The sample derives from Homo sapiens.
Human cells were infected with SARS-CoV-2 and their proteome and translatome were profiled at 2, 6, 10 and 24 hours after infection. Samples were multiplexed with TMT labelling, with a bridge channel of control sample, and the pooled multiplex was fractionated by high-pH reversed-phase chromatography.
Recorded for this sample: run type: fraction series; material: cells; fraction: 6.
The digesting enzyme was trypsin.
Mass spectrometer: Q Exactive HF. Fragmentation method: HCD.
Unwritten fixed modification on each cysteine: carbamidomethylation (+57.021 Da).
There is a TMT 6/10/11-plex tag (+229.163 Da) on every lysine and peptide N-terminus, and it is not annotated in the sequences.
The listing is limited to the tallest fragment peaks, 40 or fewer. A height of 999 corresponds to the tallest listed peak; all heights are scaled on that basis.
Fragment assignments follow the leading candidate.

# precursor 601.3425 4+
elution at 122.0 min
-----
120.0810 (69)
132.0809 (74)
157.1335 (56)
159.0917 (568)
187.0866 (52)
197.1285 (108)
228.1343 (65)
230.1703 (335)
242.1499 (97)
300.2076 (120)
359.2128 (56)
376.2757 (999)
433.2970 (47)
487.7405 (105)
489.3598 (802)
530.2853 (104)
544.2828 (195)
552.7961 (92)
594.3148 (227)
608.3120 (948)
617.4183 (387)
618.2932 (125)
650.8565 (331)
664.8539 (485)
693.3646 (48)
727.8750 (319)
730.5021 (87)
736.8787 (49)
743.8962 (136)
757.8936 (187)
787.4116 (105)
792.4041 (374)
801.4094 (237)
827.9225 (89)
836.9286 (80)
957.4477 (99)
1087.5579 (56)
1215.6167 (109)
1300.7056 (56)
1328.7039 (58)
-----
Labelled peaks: 376.2757: y(1), 489.3598: y(2), 617.4183: y(3), 730.5021: y(4), 359.2128: b(1), 618.2932: b(4), 487.7405: b(7)++, 1087.5579: b(8), 544.2828: b(8)++, 1215.6167: b(9), 608.3120: b(9)++, 1328.7039: b(10), 664.8539: b(10)++, 757.8936: b(11)++, 801.4094: b(12)++, 836.9286: b(13)++, 957.4477: b(7)-NH3, 792.4041: b(12)-H2O++, 827.9225: b(13)-H2O++, 1300.7056: a(10), 242.1499: LQ internal, 159.0917: Imm-W, 230.1703: cleaved tag
Sequence: ESGDREALQLWSALQLK (99%)
Modifications: only the fixed ones
Precursor error: +1.6 ppm
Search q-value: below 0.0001
Protein's organism: Homo sapiens